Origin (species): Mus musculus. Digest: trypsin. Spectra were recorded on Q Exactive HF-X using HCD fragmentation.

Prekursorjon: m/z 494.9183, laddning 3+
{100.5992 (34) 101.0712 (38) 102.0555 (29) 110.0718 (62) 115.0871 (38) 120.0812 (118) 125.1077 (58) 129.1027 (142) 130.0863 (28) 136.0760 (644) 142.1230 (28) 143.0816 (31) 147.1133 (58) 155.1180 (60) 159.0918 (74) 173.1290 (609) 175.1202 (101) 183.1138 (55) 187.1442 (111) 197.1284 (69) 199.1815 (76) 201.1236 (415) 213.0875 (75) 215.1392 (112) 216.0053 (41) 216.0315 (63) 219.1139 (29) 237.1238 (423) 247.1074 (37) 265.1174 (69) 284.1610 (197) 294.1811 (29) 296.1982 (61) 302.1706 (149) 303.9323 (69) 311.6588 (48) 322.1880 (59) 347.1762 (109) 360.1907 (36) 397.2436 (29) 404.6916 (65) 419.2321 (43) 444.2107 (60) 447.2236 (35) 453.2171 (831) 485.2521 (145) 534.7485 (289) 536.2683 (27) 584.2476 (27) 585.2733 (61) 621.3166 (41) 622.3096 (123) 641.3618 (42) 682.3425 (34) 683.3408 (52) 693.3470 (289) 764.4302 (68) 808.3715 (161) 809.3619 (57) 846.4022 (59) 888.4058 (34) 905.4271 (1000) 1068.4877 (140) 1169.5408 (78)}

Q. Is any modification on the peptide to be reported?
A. No reportable modification.

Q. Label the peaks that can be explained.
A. 175.1202 -> y1+ +R, 322.1880 -> y2+ +F, 485.2521 -> y3+ +Y, 622.3096 -> y4+ +H, 311.6588 -> y4++, 693.3470 -> y5+ +A, 347.1762 -> y5++, 808.3715 -> y6+ +D, 404.6916 -> y6++, 905.4271 -> y7+ +P, 453.2171 -> y7++, 1068.4877 -> y8+ +Y, 534.7485 -> y8++, 1169.5408 -> y9+ +T, 585.2733 -> y9++, 201.1236 -> b2+ +LS, 888.4058 -> y7-NH3+, 444.2107 -> y7-H2O++, 183.1138 -> b2-H2O+, 296.1982 -> b3-H2O+, 397.2436 -> b4-H2O+, 173.1290 -> a2+, 187.1442 -> internal LT-CO, 197.1284 -> internal LT-H2O, 213.0875 -> internal PD, 215.1392 -> internal LT, 237.1238 -> internal TY-CO, 247.1074 -> internal TY-H2O, 265.1174 -> internal TY, 284.1610 -> internal SLT-H2O, 302.1706 -> internal SLT, 584.2476 -> internal PDAHY, 110.0718 -> imm(H), 120.0812 -> imm(F), 136.0760 -> imm(Y)

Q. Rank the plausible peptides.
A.
- LSLTYPDAHYFR (0.99)

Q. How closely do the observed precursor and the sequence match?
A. Calculation gives m/z 494.9174, hence an error of +1.9 ppm.